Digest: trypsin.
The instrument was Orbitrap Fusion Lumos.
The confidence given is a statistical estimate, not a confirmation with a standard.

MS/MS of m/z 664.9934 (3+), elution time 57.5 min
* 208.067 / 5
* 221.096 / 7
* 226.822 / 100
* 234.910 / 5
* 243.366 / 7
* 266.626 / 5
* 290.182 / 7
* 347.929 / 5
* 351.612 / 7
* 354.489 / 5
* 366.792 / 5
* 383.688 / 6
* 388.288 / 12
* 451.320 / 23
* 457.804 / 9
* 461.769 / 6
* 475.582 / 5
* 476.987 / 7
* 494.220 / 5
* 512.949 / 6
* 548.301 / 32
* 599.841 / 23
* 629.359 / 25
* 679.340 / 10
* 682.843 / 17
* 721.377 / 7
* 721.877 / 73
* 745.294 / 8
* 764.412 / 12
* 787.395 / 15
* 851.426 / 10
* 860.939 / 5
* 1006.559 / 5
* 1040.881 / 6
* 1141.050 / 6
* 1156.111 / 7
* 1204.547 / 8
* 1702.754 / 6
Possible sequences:
* [TMTpro]-NEMSK[TMTpro]EDMQAAM (0.99)
Elemental formula: C69[13C]14H139N17[15N]4O28S3; Error: -1.4 ppm; Bonds covered: 7 of 11; Source protein: Peptidyl-prolyl cis-trans isomerase (fkpA, Q6MK44); Protein positions: 69-80; Neutral mass: 1991.958 Da; Residues whose order the peaks leave open: N1-E2, S4-K5, E6-D7, A11-M12
Annotated peaks:
* 208.067 / 5 unknown
* 221.096 / 7 y2
* 226.822 / 100 unknown
* 234.910 / 5 unknown
* 243.366 / 7 unknown
* 266.626 / 5 unknown
* 290.182 / 7 unknown
* 347.929 / 5 unknown
* 351.612 / 7 unknown
* 354.489 / 5 unknown
* 366.792 / 5 unknown
* 383.688 / 6 unknown
* 388.288 / 12 unknown
* 451.320 / 23 unknown
* 457.804 / 9 unknown
* 461.769 / 6 unknown
* 475.582 / 5 unknown
* 476.987 / 7 unknown
* 494.220 / 5 unknown
* 512.949 / 6 unknown
* 548.301 / 32 b2
* 599.841 / 23 b5++
* 629.359 / 25 unknown
* 679.340 / 10 b3
* 682.843 / 17 unknown
* 721.377 / 7 unknown
* 721.877 / 73 b7++
* 745.294 / 8 unknown
* 764.412 / 12 int SK[TMTpro]ED
* 787.395 / 15 b8++
* 851.426 / 10 b9++
* 860.939 / 5 unknown
* 1006.559 / 5 unknown
* 1040.881 / 6 unknown
* 1141.050 / 6 unknown
* 1156.111 / 7 unknown
* 1204.547 / 8 unknown
* 1702.754 / 6 unknown